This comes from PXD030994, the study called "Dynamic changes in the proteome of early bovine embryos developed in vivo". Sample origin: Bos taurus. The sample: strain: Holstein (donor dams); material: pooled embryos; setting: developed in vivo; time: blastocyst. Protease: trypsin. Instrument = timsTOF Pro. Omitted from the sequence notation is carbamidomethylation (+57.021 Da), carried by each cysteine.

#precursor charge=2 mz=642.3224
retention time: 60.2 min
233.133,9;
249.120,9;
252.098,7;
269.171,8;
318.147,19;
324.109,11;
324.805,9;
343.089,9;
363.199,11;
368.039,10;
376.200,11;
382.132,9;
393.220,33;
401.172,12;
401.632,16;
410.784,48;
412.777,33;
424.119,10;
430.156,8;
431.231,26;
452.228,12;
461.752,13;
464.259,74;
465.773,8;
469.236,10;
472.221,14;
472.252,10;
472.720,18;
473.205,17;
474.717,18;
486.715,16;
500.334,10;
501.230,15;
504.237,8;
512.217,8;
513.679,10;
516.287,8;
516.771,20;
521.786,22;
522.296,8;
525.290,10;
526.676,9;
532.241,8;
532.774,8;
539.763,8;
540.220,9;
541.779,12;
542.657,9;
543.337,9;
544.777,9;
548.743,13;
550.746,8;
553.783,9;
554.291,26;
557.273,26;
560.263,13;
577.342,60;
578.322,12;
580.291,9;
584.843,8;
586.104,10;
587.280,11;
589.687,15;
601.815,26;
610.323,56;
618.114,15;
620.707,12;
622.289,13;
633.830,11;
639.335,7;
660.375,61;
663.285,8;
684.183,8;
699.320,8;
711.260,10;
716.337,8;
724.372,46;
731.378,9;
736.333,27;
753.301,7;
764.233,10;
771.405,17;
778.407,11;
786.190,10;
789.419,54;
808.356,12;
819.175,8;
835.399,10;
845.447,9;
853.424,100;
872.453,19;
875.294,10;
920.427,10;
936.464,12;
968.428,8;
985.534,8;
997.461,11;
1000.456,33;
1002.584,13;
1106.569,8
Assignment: LGLM(ox)EM(ox)IAFAR
Estimated confidence: 0.99
Elemental formula: C56H94N14O16S2
Calculated mass: 1282.6414 Da
Intensity explained: 38%
Bond coverage: 7 of 10
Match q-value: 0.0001
Peak identities: 853.424 y7+, 464.259 y4+, 660.375 y6-CH4SO+, 577.342 y5+, 610.323 parent-CH4SO++, 789.419 y7-CH4SO+, 724.372 y6+, 393.220 y3+, 1000.456 y8+, 557.273 y9++, 431.231 b4+, 318.147 internal GLM(ox), 376.200 y3-NH3+, 424.119 internal M(ox)EM(ox), 835.399 y7-H2O+